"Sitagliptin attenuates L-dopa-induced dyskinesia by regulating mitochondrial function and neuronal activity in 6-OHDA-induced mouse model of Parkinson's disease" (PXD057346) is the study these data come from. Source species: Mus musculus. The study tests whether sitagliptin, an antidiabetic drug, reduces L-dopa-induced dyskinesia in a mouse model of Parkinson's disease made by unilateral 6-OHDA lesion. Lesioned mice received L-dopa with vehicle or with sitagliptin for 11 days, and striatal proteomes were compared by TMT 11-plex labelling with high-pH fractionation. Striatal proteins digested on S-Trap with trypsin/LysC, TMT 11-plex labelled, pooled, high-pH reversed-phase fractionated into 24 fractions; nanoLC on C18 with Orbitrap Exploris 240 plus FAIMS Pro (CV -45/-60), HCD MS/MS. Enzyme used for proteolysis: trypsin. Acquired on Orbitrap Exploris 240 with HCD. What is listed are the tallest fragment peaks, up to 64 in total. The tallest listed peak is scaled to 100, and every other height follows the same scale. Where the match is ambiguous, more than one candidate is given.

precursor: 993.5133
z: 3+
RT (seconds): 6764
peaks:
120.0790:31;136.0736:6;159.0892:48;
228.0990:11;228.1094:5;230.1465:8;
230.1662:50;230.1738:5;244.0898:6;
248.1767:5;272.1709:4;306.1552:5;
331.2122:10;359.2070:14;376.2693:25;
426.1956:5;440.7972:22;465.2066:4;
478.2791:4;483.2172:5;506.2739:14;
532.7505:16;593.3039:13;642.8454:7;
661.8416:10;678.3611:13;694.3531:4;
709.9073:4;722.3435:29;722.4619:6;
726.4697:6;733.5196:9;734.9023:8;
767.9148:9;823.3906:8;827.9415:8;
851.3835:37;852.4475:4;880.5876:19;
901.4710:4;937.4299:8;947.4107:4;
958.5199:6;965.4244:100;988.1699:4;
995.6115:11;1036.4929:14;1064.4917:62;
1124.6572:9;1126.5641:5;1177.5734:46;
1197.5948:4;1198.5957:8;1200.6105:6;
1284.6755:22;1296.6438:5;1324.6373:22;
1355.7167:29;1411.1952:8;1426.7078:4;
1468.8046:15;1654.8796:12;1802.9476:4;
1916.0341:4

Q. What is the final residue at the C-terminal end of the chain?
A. The residue is lysine (K).

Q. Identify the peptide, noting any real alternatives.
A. [+229.1629]-EFSEENVLFWLAC[+57.0215]EDFK[+229.1629]K[+229.1629] (99%)

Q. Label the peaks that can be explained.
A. 965.4244 b6, 1064.4917 b7, 230.1662 whole tag, 159.0892 imm W, 1177.5734 b8, 851.3835 b5, 120.0790 imm F, 722.3435 b4, 1355.7167 y7, 376.2693 y1, 1284.6755 y6, 1324.6373 b9, 440.7972 y3++, 880.5876 y3, 1468.8046 y8, 1036.4929 a7, 359.2070 b1, 506.2739 b2, 593.3039 b3, 678.3611 y7++, 1654.8796 y9, 995.6115 y4, 331.2122 a1, 733.5196 y2, 1124.6572 y5, 827.9415 y9++, 823.3906 a5, 937.4299 a6, 734.9023 y8++, 642.8454 y6++, 244.0898 internal EN, 1296.6438 a9, 478.2791 a2, 901.4710 y10++, 947.4107 b6-H2O, 694.3531 a4

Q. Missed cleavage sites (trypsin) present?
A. 1 missed, following K17.

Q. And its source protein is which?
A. Regulator of G-protein signaling 10 (Rgs10, Q9CQE5), residues 62 to 79.

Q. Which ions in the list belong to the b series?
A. b1, b2, b3, b4, b5, b6, b7, b8 and b9.

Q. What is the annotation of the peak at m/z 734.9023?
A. Ion y8++ is the peak at m/z 734.9023: the last 8 residues (LACEDFKK), charge 2+.